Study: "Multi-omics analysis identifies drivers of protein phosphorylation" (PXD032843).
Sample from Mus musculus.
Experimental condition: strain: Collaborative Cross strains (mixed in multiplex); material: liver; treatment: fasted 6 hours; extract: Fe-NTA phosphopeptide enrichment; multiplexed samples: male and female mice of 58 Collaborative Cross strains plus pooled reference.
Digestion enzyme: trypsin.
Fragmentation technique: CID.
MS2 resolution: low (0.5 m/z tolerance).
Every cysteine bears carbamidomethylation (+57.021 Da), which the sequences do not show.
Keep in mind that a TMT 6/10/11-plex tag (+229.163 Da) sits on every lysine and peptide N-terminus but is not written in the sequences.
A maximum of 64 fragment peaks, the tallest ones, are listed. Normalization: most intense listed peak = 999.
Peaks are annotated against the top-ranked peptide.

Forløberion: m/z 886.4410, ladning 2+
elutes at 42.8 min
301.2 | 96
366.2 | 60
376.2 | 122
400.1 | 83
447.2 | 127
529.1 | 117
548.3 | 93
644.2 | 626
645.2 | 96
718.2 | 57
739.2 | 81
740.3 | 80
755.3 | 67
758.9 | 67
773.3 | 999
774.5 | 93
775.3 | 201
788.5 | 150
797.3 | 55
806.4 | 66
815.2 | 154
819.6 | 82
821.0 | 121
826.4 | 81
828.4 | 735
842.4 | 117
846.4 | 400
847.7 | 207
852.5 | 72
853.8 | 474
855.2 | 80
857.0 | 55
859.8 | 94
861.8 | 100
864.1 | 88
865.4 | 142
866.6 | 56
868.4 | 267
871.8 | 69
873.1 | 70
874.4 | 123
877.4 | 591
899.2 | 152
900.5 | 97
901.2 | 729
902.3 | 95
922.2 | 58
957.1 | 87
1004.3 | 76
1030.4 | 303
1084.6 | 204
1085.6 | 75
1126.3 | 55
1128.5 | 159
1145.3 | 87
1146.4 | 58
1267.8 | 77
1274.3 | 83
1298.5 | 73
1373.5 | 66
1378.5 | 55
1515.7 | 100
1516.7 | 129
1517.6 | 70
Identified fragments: 376.2 -> y1; 447.2 -> y2; 548.3 -> y3; 773.3 -> y5; 1128.5 -> y8; 301.2 -> b1; 400.1 -> b2; 529.1 -> b3; 644.2 -> b4; 775.3 -> b5; 755.3 -> y5-H2O; 842.4 -> y6-H3PO4; 922.2 -> y6-H2O; 1030.4 -> y8-H3PO4; 1145.3 -> y9-H3PO4; 1373.5 -> y11-H3PO4; 901.2 -> b7-H3PO4; 1126.3 -> b9-H3PO4; 1298.5 -> b11-H3PO4; 1378.5 -> b11-H2O; 877.4 -> p-H2O^2; 645.2 -> b4 M+1; 774.5 -> y5 M+1; 902.3 -> b7-H3PO4 M+1; 1146.4 -> y9-H3PO4 M+1
Rank 1: AVEDMGS(+79.97)PQTAK
Certainty: very strong, 98%
Not ruled out: none
Formula: C66[13C]8H125N16[15N]2O27PS
Calculated mass: 1770.8629 Da
Precursor error: +2.6 ppm
Share of listed intensity explained: 50%
Bonds covered: 9 of 11
Protein: Clustered mitochondria protein homolog (Cluh, Q5SW19)
Position in protein: 1294-1305
Protein's organism: Mus musculus
Neutral mass: 1770.867 Da
Order not fixed by the main ion series: G6-S7, P8-Q9